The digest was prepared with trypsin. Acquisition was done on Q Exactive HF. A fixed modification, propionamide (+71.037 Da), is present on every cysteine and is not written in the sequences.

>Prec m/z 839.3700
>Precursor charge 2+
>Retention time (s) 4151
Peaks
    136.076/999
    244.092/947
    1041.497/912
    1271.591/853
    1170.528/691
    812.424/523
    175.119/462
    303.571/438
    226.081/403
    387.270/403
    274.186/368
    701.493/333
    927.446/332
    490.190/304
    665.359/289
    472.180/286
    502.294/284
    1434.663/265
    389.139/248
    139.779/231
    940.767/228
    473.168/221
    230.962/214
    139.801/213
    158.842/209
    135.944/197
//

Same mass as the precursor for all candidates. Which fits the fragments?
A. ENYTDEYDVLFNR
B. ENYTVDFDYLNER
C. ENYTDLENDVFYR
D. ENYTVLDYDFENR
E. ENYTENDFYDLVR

E
b and y ions matched in the spectrum: 5 for A, 5 for B, 5 for C, 5 for D and 12 for E.

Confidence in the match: secure, 99%
Marked peaks: 175.119 (y(1) +R) | 274.186 (y(2) +V) | 387.270 (y(3) +L) | 502.294 (y(4) +D) | 665.359 (y(5) +Y) | 812.424 (y(6) +F) | 927.446 (y(7) +D) | 1041.497 (y(8) +N) | 1170.528 (y(9) +E) | 1271.591 (y(10) +T) | 1434.663 (y(11) +Y) | 244.092 (b(2) +EN) | 226.081 (b(2)-H2O) | 389.139 (b(3)-H2O) | 490.190 (b(4)-H2O) | 136.076 (imm Y)